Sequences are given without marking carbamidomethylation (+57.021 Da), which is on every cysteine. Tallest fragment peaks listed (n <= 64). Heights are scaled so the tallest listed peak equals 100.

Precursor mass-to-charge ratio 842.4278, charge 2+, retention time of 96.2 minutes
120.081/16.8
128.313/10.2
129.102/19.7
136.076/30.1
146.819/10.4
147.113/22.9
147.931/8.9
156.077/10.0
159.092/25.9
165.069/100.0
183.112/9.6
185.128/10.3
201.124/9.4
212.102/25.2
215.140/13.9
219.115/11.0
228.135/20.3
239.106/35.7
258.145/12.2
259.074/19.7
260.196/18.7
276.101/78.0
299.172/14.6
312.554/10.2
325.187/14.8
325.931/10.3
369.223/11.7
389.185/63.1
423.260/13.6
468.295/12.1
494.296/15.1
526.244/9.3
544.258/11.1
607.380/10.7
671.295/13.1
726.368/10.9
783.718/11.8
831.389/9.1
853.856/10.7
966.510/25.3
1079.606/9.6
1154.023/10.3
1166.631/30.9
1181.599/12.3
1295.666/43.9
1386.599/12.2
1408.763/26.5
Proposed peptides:
  M(+15.99)QIESLTEELAYLK (0.99)
Calculated monoisotopic mass: 1682.8437 Da
Mass error: -1.6 ppm
Bond coverage: 10 of 13
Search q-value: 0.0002
Protein: Keratin, type I cytoskeletal 10 (KRT10, P13645)
Protein's organism: Homo sapiens
Termini: one end was not made by the enzyme
Residues the ladder does not order: M1-Q2, T7-E9
Fragment annotation: b2 = 276.101 | b3 = 389.185 | y11 = 1295.666 | y10 = 1166.631 | imm(Y) = 136.076 | y12 = 1408.763 | y8 = 966.510 | b2-CH4SO = 212.102 | y1 = 147.113 | b2-NH3 = 259.074 | y1-H2O = 129.102 | y2 = 260.196 | y4 = 494.296 | b3-CH4SO = 325.187 | int. LT = 215.140 | y3 = 423.260 | y5 = 607.380 | int. LA = 185.128 | int. SL-H2O = 183.112 | y9 = 1079.606 | int. SL = 201.124

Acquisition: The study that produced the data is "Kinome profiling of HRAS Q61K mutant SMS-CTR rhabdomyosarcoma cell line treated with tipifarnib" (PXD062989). The sample originates from Homo sapiens. Sample conditions: strain: SMS-CTR; material: rhabdomyosarcoma cell line; genotype: HRAS Q61K mutant; extract: multiplexed kinase inhibitor bead enrichment. The digesting enzyme was trypsin. Acquisition: HCD on Q Exactive HF.